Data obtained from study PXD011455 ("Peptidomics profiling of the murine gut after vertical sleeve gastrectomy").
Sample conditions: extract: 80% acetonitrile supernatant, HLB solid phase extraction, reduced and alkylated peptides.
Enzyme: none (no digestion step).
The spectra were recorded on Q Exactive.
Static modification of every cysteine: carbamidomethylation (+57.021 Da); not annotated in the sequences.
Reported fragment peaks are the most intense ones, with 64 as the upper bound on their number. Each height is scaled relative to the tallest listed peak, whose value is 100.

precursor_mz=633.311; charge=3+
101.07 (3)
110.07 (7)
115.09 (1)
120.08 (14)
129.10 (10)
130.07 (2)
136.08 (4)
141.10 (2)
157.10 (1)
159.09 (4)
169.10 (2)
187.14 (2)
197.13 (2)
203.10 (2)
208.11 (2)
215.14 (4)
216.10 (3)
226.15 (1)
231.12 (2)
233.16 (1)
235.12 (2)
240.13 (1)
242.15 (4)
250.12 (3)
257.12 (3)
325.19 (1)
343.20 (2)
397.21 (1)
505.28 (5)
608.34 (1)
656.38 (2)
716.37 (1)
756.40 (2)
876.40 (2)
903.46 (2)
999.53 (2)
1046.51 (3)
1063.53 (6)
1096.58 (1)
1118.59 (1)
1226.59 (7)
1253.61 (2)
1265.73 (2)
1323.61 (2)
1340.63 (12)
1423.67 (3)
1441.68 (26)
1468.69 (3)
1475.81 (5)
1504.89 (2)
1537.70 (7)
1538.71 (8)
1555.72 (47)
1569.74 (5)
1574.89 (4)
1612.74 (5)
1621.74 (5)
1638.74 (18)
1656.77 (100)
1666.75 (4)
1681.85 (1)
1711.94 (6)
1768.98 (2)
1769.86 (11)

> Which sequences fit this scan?
GAITNTNYGICLDSRRS
Probability: 0.99

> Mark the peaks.
mz,ion
101.07,a2
136.08,immonium Y
187.14,internal IT-CO
197.13,internal IT-H2O
215.14,internal IT
216.10,internal TN
242.15,b3
325.19,b4-H2O
343.20,b4
505.28,y4
716.37,y6-NH3
876.40,y7-NH3
1046.51,y9-NH3
1063.53,y9
1226.59,y10
1323.61,y11-NH3
1340.63,y11
1423.67,y12-H2O
1441.68,y12
1537.70,y13-H2O
1538.71,y13-NH3
1555.72,y13
1656.77,y14
1769.86,y15

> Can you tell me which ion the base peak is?
You are looking at y14 at m/z 1656.77, which corresponds to the last 14 residues (TNTNYGICLDSRRS), charge 1+.

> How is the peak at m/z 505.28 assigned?
m/z 505.28 is y4: the last 4 residues (SRRS), charge 1+.

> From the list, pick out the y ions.
y4, y9, y10, y11, y12, y13, y14 and y15.